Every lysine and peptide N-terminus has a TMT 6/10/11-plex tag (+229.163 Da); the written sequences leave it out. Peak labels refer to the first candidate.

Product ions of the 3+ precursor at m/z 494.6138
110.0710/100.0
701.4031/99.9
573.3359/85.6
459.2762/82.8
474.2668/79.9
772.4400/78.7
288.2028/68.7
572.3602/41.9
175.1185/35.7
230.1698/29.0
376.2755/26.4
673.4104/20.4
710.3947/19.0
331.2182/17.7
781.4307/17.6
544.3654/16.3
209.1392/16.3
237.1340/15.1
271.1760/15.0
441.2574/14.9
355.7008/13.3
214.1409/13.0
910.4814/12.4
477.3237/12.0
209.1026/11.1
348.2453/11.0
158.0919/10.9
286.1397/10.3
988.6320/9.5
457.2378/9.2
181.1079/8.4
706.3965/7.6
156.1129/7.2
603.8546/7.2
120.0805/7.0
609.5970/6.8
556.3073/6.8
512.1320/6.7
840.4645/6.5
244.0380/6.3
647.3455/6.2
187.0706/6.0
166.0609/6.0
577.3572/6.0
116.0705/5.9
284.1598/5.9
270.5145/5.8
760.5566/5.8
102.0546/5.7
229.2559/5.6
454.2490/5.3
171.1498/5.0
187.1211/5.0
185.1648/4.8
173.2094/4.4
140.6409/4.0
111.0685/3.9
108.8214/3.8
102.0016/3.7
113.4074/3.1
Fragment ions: y1+ (175.1185); y2+ (288.2028); y4+ (474.2668); y5+ (573.3359); y6+ (710.3947); y6++ (355.7008); y7+ (781.4307); y8+ (910.4814); b1+ (331.2182); b2+ (459.2762); b3+ (572.3602); b4+ (701.4031); b5+ (772.4400); y1-NH3+ (158.0919); y2-NH3+ (271.1760); y4-NH3+ (457.2378); y5-NH3+ (556.3073); a3+ (544.3654); a4+ (673.4104); internal AH-CO (181.1079); internal GE (187.0706); internal AH (209.1026); internal HV-CO (209.1392); internal HV (237.1340); internal VGE (286.1397); immonium E (102.0546); immonium H (110.0710); tag ion (230.1698)
Best hit: TQLEAHVGELR - 99%
Modified residues: only the fixed ones; Molecular formula: C61[13C]4H109N18[15N]O20; Calculated monoisotopic mass: 1480.8201 Da; Error: -0.3 ppm; Matched intensity: 80%; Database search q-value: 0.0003; Measured neutral mass: 1480.820 Da; Stretches of unproven order: G8-E9

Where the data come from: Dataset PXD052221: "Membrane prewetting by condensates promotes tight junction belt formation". Material from Canis lupus familiaris was analysed. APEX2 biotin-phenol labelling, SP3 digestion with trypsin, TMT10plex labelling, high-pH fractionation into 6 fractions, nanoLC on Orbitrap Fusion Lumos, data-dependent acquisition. Conditions of this sample: strain: MDCK-II. Proteolysis: trypsin. MS used: Orbitrap Fusion Lumos.